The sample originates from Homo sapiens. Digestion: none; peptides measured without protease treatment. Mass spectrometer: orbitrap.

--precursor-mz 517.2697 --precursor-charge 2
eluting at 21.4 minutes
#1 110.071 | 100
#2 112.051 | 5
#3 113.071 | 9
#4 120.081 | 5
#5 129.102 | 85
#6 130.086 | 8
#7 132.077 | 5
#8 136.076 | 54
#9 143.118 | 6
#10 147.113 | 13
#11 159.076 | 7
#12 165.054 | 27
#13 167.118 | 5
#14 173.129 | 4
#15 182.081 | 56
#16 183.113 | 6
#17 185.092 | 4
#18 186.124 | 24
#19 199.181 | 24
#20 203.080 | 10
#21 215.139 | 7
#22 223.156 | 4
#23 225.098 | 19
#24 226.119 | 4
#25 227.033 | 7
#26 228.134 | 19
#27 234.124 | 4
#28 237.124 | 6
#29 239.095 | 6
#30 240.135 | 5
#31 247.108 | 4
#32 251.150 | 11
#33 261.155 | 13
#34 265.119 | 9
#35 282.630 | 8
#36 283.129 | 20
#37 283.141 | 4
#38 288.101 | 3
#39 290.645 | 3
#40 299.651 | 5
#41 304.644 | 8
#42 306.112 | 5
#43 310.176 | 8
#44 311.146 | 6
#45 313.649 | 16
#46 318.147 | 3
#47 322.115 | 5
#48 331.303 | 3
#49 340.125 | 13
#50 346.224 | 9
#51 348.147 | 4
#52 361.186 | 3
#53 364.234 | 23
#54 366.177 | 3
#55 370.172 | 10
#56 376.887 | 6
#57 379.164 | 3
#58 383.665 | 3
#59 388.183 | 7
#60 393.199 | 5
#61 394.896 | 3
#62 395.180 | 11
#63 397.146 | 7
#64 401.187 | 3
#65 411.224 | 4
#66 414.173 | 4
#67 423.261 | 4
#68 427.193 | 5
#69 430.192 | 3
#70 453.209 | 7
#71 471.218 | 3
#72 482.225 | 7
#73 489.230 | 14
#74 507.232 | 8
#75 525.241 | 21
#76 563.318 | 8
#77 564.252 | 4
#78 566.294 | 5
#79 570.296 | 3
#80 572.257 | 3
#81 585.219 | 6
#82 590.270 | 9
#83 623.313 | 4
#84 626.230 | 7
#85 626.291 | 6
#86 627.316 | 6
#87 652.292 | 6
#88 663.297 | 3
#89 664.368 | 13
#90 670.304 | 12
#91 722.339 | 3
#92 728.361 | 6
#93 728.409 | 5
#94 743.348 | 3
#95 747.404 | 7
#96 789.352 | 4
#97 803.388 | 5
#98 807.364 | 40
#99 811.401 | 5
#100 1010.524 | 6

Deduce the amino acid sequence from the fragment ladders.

Given a precursor m/z of 517.2697 and a charge of 2+, the neutral mass equals 1032.525 Da.

y-ion ladder, read starting at the C-terminus, from H2O plus a proton (19.018):
y1 182.081: +163.063 = Y
y2 283.129: +101.048 = T
y3 411.224: +128.095 = K
y(n) 670.304: +259.080 = a mass that would fit M + Q
y(n) 807.364: +137.060 = H
Between the last y ion and the whole peptide (MH+): 226.17 = tentatively L/I + L/I

b series read N-terminus first; origin at a proton (1.007):
b(n) 364.234: +363.227 = a gap, not read here
b(n) 566.294: +202.060 = a mass that would fit A + M, or C + V, or D + S
b(n) 623.313: +57.019 = G
From: last b ion; to: whole peptide (MH+ - H2O); difference: 392.21 = a gap, not read here

Reading, N- to C-terminus: <226.17>H<202.060>GKTY (unresolved stretches are given as masses).

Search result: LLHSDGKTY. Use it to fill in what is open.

LL weighs 226.168, for the gap of 226.17.
SD weighs 202.059, for the gap of 202.060.
Peptide mass: 1032.524 Da (calculated).

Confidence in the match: high, 99%
Peak annotations: 110.07 -> H immonium, 136.08 -> Y immonium, 182.08 -> y1, 199.18 -> a2, 265.12 -> y2-H2O, 283.13 -> y2, 322.12 -> internal HSD-H2O, 340.13 -> internal HSD, 346.22 -> b3-H2O, 364.23 -> b3, 388.18 -> internal SDGK, 395.18 -> y7-H2O²⁺, 397.15 -> internal HSDG, 411.22 -> y3, 453.21 -> internal LHSD, 566.29 -> b5, 623.31 -> b6, 652.29 -> y6-H2O, 670.30 -> y6, 789.35 -> y7-H2O, 807.36 -> y7